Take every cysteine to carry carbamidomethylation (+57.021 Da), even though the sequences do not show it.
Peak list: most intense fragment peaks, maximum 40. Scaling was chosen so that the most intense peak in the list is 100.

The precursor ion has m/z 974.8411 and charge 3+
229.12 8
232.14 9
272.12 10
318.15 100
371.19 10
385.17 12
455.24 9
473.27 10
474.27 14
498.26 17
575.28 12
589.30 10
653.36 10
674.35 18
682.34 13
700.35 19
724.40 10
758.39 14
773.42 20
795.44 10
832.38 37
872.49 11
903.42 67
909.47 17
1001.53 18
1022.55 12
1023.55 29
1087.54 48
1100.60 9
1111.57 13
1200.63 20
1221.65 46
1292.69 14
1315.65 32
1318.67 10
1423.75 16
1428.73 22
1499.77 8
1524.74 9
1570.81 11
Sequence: TTPATDLPATAALQAALDLIAANEDELGR
Estimated confidence: 99%
Modified residues: none
Error: +1.1 ppm
Share of listed intensity explained: 49%
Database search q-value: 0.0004
Protein match: PTS-dependent dihydroxyacetone kinase, dihydroxyacetone-binding subunit DhaK (dhaK1, A0ABY3YXJ6)
Residues: 370-398
Measured neutral mass: 2921.501 Da
Residues whose order the peaks leave open: T1-A4, T5-L7, P8-A12, L13-Q14, I20-A21, N23-E24, E26-L27, G28-R29
Peak annotations:
* 232.14 = y2
* 474.27 = y4
* 589.30 = y5
* 832.38 = y7
* 903.42 = y8
* 1087.54 = y10
* 1200.63 = y11
* 1315.65 = y12
* 1428.73 = y13
* 1499.77 = y14
* 1570.81 = y15
* 371.19 = b4
* 700.35 = b7
* 1111.57 = b12
* 1423.75 = b15
* 682.34 = b7-H2O
* 229.12 = int DL
* 385.17 = int PATD
* 498.26 = int PATDL

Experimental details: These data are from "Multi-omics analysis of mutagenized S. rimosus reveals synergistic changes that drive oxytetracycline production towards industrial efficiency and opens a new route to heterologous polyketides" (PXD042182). Taxonomy: Streptomyces rimosus subsp. rimosus. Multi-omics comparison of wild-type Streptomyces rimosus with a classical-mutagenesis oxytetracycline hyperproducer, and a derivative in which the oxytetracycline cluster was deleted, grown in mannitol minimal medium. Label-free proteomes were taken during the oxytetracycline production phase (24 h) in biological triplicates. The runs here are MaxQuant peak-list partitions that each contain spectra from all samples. The sample: material: cells. Protein digestion was performed with trypsin. Instrument for these spectra: Q Exactive HF. Fragment peaks have been charge-reduced to 1+ wherever their charge could be determined.